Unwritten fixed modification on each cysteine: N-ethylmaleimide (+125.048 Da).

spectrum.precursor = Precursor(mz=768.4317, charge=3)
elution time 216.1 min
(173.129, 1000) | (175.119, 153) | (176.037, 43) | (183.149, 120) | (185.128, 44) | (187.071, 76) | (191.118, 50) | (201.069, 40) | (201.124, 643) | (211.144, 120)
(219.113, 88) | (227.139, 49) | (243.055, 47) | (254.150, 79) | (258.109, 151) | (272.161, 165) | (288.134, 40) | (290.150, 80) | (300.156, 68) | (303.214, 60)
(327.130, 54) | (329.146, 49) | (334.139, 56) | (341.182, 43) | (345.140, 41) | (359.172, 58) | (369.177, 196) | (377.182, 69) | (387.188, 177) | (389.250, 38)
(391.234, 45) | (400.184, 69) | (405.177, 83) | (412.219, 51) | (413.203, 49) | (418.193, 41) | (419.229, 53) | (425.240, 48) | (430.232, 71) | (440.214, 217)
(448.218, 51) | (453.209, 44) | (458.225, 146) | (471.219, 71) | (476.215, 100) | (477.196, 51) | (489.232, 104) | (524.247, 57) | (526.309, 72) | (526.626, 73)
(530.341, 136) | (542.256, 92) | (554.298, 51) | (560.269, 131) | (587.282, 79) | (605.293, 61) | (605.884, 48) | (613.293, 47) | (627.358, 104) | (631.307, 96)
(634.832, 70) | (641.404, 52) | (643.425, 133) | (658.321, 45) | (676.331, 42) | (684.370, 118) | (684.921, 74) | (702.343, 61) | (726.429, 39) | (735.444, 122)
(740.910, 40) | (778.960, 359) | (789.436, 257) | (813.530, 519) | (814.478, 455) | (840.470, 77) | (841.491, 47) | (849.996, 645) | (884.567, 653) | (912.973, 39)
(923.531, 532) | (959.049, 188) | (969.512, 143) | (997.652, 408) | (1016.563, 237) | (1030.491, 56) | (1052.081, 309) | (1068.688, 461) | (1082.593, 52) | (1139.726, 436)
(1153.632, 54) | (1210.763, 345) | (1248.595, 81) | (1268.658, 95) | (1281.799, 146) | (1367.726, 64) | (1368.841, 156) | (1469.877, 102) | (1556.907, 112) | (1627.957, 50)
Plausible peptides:
1) SLADAFAASTSAAAAIAGLINLKR, high, 99%
Monoisotopic mass: 2302.2645 Da
Precursor error: +3.8 ppm
Share of listed intensity explained: 75%
Cleavages seen: 20 of 23
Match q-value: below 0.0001
Identified fragments: a2 173.129 | y8 884.567 | y18^2 849.996 | b2 201.124 | y19^2 923.531 | y7 813.530 | y10 1068.688 | y17^2 814.478 | y11 1139.726 | y9 997.652 | y16^2 778.960 | y12 1210.763 | y22^2 1052.081 | y21^2 1016.563 | b5-H2O 440.214 | b4-H2O 369.177 | y20^2 959.049 | b4 387.188 | b3 272.161 | y14 1368.841 | y1 175.119 | int. ADA 258.109 | b5 458.225 | y13 1281.799 | y4 530.341 | y5 643.425 | y15^2 735.444 | y16 1556.907 | y15 1469.877 | int. AF 219.113 | int. ADAF 405.177 | int. AFA 290.150 | b6-H2O 587.282 | b3-H2O 254.150 | int. AD 187.071 | y14^2 684.921 | a5 430.232 | int. FAAS 377.182 | int. LAD 300.156 | b6 605.293 | y2 303.214 | int. DAF 334.139 | y13^2 641.404 | int. AF-CO 191.118 | y17 1627.957 | y12^2 605.884 | y18-NH3^2 841.491 | b7-H2O 658.321 | int. LA 185.128 | b7 676.331

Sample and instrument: Source species: Drosophila melanogaster. Recorded for this sample: strain: S2R+; material: cells; genotype: control knockdown (lacZ dsRNA). enzyme=trypsin. The measurements used Q Exactive Plus as the mass spectrometer and HCD for fragmentation.